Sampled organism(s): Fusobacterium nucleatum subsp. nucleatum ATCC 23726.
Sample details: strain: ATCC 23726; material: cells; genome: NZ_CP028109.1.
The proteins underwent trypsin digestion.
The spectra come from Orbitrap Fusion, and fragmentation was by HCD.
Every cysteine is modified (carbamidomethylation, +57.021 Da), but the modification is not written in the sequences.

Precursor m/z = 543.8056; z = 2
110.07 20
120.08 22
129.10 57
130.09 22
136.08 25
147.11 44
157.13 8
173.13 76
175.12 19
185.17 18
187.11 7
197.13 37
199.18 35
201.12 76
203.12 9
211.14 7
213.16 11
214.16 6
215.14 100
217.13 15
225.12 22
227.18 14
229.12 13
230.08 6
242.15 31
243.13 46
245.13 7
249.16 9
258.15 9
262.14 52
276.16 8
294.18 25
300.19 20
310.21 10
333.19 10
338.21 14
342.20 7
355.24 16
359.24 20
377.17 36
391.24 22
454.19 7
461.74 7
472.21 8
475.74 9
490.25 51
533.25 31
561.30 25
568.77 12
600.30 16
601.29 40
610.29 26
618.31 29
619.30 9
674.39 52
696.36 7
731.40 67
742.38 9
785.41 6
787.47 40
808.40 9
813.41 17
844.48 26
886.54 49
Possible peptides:
1. ELILQLDDK - 50%
2. ELIIQLDDK - 50%
Peak annotations (first sequence): y1-H2O = 129.10, y1-NH3 = 130.09, y1 = 147.11, a2 = 215.14, b2-H2O = 225.12, b2 = 243.13, y2 = 262.14, b3-H2O = 338.21, int. ILQ = 355.24, y3 = 377.17, int. QLDD = 472.21, y4 = 490.25, y5-H2O = 600.30, y5-NH3 = 601.29, y5 = 618.31, y6 = 731.40, y7 = 844.48